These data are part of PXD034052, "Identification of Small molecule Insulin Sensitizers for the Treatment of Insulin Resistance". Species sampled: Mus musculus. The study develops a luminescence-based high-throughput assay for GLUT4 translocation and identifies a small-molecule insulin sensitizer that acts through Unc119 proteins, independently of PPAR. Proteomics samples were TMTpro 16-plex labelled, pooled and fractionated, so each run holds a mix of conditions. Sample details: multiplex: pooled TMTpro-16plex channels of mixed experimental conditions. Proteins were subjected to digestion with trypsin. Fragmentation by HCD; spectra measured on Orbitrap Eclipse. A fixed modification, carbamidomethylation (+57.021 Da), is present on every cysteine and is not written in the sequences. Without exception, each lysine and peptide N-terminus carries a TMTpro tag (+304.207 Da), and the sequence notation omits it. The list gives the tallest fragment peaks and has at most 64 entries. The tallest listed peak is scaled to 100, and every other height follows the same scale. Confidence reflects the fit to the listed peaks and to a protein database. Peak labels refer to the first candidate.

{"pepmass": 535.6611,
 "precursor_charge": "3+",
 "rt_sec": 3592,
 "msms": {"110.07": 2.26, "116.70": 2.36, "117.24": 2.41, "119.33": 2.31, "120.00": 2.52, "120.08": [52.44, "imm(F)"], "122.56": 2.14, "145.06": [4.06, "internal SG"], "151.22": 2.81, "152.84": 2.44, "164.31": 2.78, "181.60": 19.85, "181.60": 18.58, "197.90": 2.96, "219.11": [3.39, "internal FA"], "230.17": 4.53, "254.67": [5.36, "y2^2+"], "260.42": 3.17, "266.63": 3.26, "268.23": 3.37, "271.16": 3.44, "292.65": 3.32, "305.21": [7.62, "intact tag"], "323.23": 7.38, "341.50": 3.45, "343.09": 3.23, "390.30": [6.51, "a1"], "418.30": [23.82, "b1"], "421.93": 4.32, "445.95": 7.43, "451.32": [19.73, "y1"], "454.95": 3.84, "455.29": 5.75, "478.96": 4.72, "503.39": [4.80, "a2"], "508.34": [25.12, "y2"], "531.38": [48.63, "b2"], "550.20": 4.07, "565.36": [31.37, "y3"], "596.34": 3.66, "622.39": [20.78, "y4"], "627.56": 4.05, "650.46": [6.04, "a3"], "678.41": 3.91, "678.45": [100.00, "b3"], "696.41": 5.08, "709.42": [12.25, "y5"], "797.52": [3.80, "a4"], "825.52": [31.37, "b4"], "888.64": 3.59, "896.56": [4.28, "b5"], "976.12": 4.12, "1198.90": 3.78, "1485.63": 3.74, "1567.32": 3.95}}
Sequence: LLFFASGGGK
Probability correct: 0.99
Other candidates: nothing close
Chemical formula: C64[13C]14H123N13[15N]4O18
Calculated monoisotopic mass: 1603.9583 Da
Measured neutral mass: 1603.961 Da
Peptide ends: one end was not made by the enzyme